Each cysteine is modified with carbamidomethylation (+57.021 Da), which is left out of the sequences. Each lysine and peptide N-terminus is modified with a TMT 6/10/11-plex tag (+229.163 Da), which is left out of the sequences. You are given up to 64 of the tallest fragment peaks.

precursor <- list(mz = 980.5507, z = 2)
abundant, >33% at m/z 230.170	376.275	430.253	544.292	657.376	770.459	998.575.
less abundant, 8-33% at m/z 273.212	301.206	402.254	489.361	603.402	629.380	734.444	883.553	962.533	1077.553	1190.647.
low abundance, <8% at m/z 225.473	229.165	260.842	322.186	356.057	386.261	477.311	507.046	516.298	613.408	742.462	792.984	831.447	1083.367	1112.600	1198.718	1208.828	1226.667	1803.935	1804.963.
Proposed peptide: AENLLLDNNMNIK
Reliability: 99%
Theoretical neutral mass: 1959.0865 Da
Mass error: +0.2 ppm
Protein: Serine/threonine-protein kinase SIK2 (SIK2, Q9H0K1)
Location: 145-157
Neutral mass: 1959.087 Da
Stretches of unproven order: none
Fragment annotation:
376.275,y1
489.361,y2
603.402,y3
734.444,y4
962.533,y6
1077.553,y7
1190.647,y8
301.206,b1
430.253,b2
544.292,b3
657.376,b4
770.459,b5
883.553,b6
998.575,b7
1112.600,b8
1226.667,b9
831.447,y5-NH3
273.212,a1
402.254,a2
516.298,a3
629.380,a4
742.462,a5
230.170,cleaved tag

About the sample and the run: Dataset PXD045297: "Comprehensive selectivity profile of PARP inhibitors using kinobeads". Sample organism: Homo sapiens. Lysate mix (HEK293, K-562, placenta, HepG2) incubated with kinobeads and inhibitor dose series (30 uM start, 5-fold dilution); TMT labelled, no offline fractionation, Orbitrap LC-MS/MS. Sample details: material: lysate mix of HEK293, K-562, HepG2 cells and placenta; method: kinobeads pull-down, TMT labelled. Digestion: trypsin.